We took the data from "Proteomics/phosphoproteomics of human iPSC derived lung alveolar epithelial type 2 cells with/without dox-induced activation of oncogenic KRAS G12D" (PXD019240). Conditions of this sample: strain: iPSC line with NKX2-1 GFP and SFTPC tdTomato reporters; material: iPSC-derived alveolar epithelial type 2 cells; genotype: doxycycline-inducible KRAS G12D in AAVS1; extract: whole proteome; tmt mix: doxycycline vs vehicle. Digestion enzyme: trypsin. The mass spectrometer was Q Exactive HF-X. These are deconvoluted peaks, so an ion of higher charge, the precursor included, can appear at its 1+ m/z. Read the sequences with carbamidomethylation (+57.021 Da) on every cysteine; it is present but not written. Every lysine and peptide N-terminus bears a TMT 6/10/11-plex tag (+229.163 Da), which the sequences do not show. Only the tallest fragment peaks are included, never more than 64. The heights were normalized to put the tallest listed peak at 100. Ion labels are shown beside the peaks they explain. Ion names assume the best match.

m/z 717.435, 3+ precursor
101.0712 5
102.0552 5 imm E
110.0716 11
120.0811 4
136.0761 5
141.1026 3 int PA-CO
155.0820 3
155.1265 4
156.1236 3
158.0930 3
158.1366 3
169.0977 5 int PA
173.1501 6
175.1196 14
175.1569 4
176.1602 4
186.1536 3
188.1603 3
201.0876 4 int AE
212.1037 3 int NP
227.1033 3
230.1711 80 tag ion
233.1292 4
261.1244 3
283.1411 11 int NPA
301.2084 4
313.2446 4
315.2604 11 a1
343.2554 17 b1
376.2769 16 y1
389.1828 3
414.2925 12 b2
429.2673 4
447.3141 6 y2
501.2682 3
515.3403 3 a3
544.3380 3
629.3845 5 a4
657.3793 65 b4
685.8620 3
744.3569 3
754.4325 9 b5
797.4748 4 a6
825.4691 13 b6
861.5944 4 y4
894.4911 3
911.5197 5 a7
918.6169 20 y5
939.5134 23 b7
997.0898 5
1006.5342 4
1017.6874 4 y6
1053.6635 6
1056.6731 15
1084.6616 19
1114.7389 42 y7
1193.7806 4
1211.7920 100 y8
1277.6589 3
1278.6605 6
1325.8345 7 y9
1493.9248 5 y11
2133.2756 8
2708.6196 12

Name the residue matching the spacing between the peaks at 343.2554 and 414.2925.
The spacing comes out at 71.0371. That corresponds to alanine (A), residue mass 71.0371.

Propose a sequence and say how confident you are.
IAENPANPPVGGKAK (prob. 99%)

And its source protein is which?
WASH complex subunit 2A (WASHC2A, Q641Q2), residues 1154 to 1168; number of other genes with the same peptide: 1.